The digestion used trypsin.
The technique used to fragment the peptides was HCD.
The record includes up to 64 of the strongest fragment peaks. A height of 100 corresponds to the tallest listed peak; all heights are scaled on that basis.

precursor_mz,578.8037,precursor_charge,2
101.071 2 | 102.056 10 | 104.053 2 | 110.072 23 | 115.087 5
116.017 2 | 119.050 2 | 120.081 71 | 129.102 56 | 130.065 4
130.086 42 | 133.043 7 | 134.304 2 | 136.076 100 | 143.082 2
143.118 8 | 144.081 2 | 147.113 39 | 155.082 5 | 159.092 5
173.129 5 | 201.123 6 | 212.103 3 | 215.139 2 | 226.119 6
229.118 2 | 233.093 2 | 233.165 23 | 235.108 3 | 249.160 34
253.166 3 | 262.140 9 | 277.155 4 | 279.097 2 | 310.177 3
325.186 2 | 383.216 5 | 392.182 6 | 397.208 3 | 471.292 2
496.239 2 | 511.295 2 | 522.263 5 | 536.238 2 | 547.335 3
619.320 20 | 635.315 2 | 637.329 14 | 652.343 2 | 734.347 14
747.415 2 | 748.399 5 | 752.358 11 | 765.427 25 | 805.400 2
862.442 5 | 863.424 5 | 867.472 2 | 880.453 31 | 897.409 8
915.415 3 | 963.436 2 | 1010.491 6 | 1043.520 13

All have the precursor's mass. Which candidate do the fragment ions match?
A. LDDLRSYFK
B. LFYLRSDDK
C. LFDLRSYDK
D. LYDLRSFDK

D. b and y ion matches: 6 for A, 5 for B, 5 for C and 13 for D.

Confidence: very high, 99%
Peak annotations: 136.076 imm. Y, 120.081 imm. F, 129.102 y1-H2O, 130.086 y1-NH3, 147.113 y1, 249.160 a2, 880.453 y7, 765.427 y6, 1043.520 y8, 262.140 y2, 392.182 b3, 1010.491 b8, 201.123 internal DL-CO, 383.216 y6^2, 522.263 y8^2, 863.424 y7-NH3, 748.399 b6, 862.442 y7-H2O, 277.155 b2, 235.108 internal SF, 747.415 y6-H2O, 229.118 internal DL, 635.315 y5-NH3, 652.343 y5, 279.097 internal YD, 496.239 y4